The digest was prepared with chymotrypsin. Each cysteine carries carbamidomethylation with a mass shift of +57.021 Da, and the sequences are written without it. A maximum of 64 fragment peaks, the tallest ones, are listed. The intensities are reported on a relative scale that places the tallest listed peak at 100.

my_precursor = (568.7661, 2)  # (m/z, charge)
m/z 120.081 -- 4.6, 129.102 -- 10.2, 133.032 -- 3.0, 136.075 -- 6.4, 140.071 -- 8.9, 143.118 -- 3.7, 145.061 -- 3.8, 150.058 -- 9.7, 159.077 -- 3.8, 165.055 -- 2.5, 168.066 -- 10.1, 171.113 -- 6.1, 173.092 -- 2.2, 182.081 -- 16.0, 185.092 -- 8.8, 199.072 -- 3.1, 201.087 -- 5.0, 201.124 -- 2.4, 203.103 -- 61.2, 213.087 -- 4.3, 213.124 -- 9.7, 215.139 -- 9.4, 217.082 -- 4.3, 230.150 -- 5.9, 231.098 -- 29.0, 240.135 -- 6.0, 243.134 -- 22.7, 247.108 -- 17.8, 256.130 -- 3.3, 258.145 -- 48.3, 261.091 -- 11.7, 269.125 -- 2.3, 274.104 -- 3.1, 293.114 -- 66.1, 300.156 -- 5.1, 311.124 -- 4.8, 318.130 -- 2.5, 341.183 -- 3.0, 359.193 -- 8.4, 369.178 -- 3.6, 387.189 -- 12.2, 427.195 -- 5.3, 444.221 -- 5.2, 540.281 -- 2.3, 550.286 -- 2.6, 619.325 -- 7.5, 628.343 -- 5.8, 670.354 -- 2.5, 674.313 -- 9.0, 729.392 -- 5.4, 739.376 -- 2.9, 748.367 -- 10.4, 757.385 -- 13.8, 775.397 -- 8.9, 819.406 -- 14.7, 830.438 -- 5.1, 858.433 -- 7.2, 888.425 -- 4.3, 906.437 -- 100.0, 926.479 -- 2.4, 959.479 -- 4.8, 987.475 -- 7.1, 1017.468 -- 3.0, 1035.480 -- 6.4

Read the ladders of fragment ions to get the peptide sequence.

A neutral mass of 1135.518 Da follows from the precursor at m/z 568.7661 with charge 2+.

Reading the y ions from the C-terminus, with water plus a proton (19.018) as the start:
y1 150.058: +131.040 = M
y 619.325: +469.267 = a gap of unknown composition
y 748.367: +129.042 = E
y 819.406: +71.039 = A
y 906.437: +87.031 = S
y 1035.480: +129.043 = E
From the final y ion to the full peptide (MH+): 101.04 = T

b ions, from the N-terminus, starting at a proton (1.007):
b2 231.098: +230.091 = tentatively E + T, or M + V, order unknown
b3 318.130: +87.032 = S
b 674.313: +356.183 = a gap of unknown composition
b 858.433: +184.120 = tentatively A + L/I, order unknown
b 987.475: +129.042 = E
Beyond the last b ion, up to the whole peptide (MH+, less water): 131.04 = M

Given the precursor mass, the b ion at 674.313 and the y ion at 619.325 break bonds that are 156.11 apart: R

What the steps support is TESAER[184.120]EM; they leave the rest open.

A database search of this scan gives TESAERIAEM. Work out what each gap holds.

Gap 184.120 -> IA (184.121)
Calculated mass 1135.518 Da; observed 1135.518 Da.

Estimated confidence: very high, 99%
Fragment annotation: {"y1": 150.058, "y5": 619.325, "y6": 748.367, "y7": 819.406, "y8": 906.437, "y9": 1035.480, "b2": 231.098, "b3": 318.130, "b6": 674.313, "b8": 858.433, "b9": 987.475, "y2-H2O": 261.091, "y8-H2O": 888.425, "y9-H2O": 1017.468, "b2-H2O": 213.087, "a2": 203.103, "a8": 830.438, "a9": 959.479, "int SA": 159.077, "int AE-CO": 173.092, "int ES-H2O": 199.072, "int AE": 201.087, "int ES": 217.082, "int SAER": 444.221}